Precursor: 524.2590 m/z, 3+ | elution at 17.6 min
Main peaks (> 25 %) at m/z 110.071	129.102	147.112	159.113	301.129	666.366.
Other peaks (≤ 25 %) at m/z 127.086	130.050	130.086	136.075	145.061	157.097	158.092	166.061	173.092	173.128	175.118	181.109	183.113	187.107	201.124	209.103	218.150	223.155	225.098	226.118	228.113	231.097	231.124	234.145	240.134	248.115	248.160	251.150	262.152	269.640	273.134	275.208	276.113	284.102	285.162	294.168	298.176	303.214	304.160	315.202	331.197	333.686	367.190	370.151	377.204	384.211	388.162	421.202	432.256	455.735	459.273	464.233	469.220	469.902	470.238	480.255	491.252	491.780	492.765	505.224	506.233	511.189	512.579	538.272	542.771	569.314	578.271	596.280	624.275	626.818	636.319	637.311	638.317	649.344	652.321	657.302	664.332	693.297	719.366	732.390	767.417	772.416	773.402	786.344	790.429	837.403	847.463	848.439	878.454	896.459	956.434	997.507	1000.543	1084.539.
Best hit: YHSVSTETPHERK
Certainty: very high, 99%
Alternative assignments: none
PTMs: none | Chemical formula: C67H103N21O23 | Theoretical neutral mass: 1569.7536 Da | Cleavages seen: 12 of 12 | Protein match: TBC1 domain family member 1 (TBC1D1, Q86TI0) | Protein positions: 625-637 | Observed mass: 1569.755 Da | Order not shown by the fragments: none
Peak identities: 110.071 [imm(H)] | 129.102 [y1-H2O] | 130.086 [y1-NH3] | 136.075 [imm(Y)] | 147.112 [y1] | 273.134 [a2] | 285.162 [y4++] | 301.129 [b2] | 303.214 [y2] | 333.686 [y5++] | 370.151 [b3-H2O] | 384.211 [y6++] | 388.162 [b3] | 432.256 [y3] | 469.220 [b4-H2O] | 469.902 [y12+++] | 470.238 [y12+++ isotope] | 542.771 [y9++] | 569.314 [y4] | 626.818 [y11-H2O++] | 649.344 [y5-NH3] | 657.302 [b6-H2O] | 666.366 [y5] | 767.417 [y6] | 786.344 [b7-H2O] | 878.454 [y7-H2O] | 896.459 [y7] | 997.507 [y8] | 1084.539 [y9]

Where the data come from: Taxon: Homo sapiens. The sample: clinical group: histologically normal; time: adult; material: frontal cortex; extract: basic reversed-phase peptide fractionation; method: basic reversed-phase fractionation, LTQ Orbitrap Elite; fraction: 07. Protein cleavage by trypsin. Fragmentation was carried out by HCD.